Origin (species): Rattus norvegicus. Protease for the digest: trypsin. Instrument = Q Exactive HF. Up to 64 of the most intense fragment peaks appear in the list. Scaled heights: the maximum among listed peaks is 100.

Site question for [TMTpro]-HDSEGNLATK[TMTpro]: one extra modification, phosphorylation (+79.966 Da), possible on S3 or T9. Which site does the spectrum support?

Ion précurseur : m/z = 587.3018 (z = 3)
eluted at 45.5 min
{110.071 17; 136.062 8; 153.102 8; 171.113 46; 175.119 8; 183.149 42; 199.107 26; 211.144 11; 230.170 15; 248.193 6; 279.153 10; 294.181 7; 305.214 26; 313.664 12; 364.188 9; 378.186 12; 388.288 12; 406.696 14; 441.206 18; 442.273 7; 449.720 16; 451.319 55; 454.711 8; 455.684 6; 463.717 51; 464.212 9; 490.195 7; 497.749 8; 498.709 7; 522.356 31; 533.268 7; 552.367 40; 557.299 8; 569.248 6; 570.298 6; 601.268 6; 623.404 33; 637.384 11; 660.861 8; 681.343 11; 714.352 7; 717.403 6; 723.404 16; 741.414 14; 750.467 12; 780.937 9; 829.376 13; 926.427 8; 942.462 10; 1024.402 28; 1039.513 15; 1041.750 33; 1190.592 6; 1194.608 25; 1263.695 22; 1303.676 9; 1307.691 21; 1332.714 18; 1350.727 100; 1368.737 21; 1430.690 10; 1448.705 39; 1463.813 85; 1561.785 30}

The ions y2 at 552.367, y3 at 623.404 and b6 at 1024.402 fit S3 and not T9. The modification is placed on S3, which gives [TMTpro]-HDS[Phospho]EGNLATK[TMTpro].

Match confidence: 99%
Fragment assignments: 110.071 Imm-H; 279.153 b2(2+); 305.214 intact tag; 313.664 b3-H3PO4(2+); 378.186 b4-H3PO4(2+); 406.696 b5-H3PO4(2+); 442.273 b1; 451.319 y1; 455.684 b5(2+); 463.717 b6-H3PO4(2+); 552.367 y2; 557.299 b2; 569.248 b7(2+); 623.404 y3; 926.427 b6-H3PO4; 1024.402 b6; 1039.513 b7-H3PO4